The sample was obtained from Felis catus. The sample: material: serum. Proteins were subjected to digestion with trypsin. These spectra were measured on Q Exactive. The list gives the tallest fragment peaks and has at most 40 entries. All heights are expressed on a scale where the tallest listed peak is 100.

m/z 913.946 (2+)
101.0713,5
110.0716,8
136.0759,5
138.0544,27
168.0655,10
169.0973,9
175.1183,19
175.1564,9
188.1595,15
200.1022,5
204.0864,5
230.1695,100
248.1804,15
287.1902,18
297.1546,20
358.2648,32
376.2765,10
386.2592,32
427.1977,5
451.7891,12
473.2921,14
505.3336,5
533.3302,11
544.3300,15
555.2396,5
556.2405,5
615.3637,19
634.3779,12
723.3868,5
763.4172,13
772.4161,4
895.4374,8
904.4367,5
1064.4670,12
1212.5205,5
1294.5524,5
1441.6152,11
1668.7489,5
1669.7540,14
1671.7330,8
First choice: [TMT6plex]-GVFTEC[Carbamidomethyl]C[Carbamidomethyl]EAAD[Dehydrated]K[TMT6plex]
Assignment confidence: very likely, 90%
Modifications: a TMT 6/10/11-plex tag on the N-terminus, carbamidomethylation on C6, carbamidomethylation on C7, dehydration on D11 and a TMT 6/10/11-plex tag on K12 | Calculated monoisotopic mass: 1825.8745 Da | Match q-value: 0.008 | Observed mass: 1825.877 Da | Order taken from the database: C7-E8
Assigned peaks: {"y1": 376.2765, "y2": 473.2921, "y3": 544.3300, "y4": 615.3637, "y6": 904.4367, "y7": 1064.4670, "y9": 1294.5524, "y10": 1441.6152, "b1": 287.1902, "b2": 386.2592, "b3": 533.3302, "b4": 634.3779, "b5": 763.4172, "b8": 1212.5205, "a2": 358.2648, "a3": 505.3336, "intact tag": 230.1695}